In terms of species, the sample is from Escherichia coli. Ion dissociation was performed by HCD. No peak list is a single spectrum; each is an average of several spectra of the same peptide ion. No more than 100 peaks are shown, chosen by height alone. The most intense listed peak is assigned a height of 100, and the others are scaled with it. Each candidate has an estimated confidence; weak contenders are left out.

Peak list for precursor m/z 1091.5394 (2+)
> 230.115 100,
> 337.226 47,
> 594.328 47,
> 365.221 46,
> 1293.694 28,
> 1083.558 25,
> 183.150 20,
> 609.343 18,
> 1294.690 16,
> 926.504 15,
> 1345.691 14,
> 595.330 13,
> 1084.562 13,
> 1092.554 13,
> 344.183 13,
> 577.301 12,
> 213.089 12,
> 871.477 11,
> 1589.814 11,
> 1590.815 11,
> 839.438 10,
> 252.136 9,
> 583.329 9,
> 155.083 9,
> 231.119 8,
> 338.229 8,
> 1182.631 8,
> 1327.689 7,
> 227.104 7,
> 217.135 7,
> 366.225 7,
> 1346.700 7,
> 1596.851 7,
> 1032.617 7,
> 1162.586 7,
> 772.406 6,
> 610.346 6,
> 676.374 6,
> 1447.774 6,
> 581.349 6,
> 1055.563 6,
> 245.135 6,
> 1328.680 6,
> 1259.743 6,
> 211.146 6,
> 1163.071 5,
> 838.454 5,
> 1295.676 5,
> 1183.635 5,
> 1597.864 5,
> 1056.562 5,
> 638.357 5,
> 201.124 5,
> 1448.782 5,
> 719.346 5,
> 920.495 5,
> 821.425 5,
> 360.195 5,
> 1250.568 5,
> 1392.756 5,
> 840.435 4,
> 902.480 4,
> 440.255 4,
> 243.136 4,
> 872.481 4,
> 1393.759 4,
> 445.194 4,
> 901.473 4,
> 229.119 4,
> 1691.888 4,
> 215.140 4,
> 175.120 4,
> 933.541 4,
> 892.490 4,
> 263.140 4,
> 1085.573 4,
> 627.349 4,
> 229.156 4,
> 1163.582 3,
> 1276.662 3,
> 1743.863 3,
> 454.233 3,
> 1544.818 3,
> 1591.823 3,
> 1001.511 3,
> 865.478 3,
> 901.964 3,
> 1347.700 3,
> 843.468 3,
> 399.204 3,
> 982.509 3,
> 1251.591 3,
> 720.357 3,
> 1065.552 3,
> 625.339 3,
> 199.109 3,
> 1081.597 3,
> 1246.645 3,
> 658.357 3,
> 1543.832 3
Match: NGGNGWGFVPDVFLAYLAER (confidence 0.90)
Modified residues: none
Monoisotopic mass: 2181.0643 Da
Share of listed intensity explained: 11%
Backbone bonds with an ion: 7 of 19
Order taken from the database: N1-N4, G5-W6, G7-F8, P10-D11, F13-E19
Labelled peaks:
  175.120 y1+
  982.509 y8+
  1081.597 y9+
  1293.694 y11+
  1392.756 y12+
  1596.851 y14+
  920.495 y16++
  1276.662 y11-NH3+
  638.357 y11-H2O++
  1294.690 y11+ 13C
  1295.676 y11+ 13C2
  1393.759 y12+ 13C
  1597.864 y14+ 13C